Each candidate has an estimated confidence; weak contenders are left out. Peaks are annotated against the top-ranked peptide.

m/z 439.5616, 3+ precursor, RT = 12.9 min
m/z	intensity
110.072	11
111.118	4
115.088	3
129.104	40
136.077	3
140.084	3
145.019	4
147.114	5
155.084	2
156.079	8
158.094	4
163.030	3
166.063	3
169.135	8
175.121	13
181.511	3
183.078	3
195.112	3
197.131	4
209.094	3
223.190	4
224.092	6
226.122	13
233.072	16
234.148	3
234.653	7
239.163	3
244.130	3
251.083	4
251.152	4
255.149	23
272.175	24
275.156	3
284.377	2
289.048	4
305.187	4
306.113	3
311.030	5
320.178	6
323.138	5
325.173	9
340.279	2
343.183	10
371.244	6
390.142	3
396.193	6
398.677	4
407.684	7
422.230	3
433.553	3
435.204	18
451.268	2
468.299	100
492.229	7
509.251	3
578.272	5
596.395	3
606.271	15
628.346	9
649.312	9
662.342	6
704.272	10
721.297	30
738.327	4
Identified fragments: 175.121 (y1+); 272.175 (y2+); 371.244 (y3+); 468.299 (y4+); 234.653 (y4++); 596.395 (y5+); 320.178 (b2+); 435.204 (b3+); 492.229 (b4+); 606.271 (b5+); 721.297 (b6+); 158.094 (y1-NH3+); 255.149 (y2-NH3+); 451.268 (y4-NH3+); 704.272 (b6-NH3+); 578.272 (a5+); 169.135 (int PV-CO); 197.131 (int PV); 244.130 (int DK); 136.077 (immonium Y)
First choice: RYDGNDKPVPR
Confidence: almost certain, 99%
Competing matches: -
Formula: C56H89N19O18; Cleavages seen: 9 of 10; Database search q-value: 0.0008; Measured neutral mass: 1315.663 Da; Residues whose order the peaks leave open: R1-Y2

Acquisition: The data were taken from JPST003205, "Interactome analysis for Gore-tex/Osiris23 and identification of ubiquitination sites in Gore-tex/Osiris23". The analysed material came from Drosophila melanogaster. Digested with trypsin.